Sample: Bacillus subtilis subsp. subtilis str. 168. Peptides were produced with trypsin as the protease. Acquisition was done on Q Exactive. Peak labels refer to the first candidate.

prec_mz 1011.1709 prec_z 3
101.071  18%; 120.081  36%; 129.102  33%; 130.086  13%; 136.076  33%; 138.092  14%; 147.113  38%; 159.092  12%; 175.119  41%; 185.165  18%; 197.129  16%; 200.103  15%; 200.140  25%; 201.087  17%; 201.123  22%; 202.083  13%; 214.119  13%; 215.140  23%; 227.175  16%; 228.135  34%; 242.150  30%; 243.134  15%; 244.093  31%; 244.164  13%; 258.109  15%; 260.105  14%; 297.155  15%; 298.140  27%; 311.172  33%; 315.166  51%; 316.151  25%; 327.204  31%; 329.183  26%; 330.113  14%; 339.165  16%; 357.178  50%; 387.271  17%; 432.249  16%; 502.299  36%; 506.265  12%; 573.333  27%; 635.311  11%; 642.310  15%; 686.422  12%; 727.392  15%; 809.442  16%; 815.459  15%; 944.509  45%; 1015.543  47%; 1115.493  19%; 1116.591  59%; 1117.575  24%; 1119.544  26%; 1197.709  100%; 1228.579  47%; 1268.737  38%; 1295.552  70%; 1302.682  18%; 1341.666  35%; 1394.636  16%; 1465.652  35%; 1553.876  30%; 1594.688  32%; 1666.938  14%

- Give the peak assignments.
  Q immonium 101.071, F immonium 120.081, y1 175.119, int ESV-18 298.140, int ESV 316.151, y3 387.271, y4 502.299, y5 573.333, y6 686.422, y7 815.459, y8 944.509, y9 1015.543, b10 1115.493, y10 1116.591, b11 1228.579, y12 1302.682, b12 1341.666

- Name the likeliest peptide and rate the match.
  APGDFELQEQIIQMESVTAEEIADVIR, probability 99%

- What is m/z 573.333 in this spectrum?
  The peak at m/z 573.333 belongs to y5, i.e. the last 5 residues (ADVIR), charge 1+.